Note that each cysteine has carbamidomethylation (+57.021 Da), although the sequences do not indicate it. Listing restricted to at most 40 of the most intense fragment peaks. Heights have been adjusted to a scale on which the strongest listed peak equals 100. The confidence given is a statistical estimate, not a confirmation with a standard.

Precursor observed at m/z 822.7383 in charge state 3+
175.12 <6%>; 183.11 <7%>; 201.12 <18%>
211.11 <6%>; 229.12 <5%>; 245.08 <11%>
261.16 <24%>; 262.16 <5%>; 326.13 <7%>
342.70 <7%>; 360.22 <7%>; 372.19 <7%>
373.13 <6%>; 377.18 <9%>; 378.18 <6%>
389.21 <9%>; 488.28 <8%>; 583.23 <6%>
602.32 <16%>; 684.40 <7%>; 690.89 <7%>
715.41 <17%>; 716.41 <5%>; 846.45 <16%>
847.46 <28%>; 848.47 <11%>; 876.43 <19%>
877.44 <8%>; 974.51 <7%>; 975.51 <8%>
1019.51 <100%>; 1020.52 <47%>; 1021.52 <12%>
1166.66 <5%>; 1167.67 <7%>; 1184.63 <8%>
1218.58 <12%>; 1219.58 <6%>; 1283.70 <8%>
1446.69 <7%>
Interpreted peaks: -
Call: none found
Measured neutral mass: 2465.193 Da

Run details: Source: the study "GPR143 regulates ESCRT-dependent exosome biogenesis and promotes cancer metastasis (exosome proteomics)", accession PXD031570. Species: Homo sapiens. Experimental condition: strain: MCF7; material: exosomes. The measurements were made on Q Exactive. Fragments were measured at unit resolution, so match them within 0.5 m/z.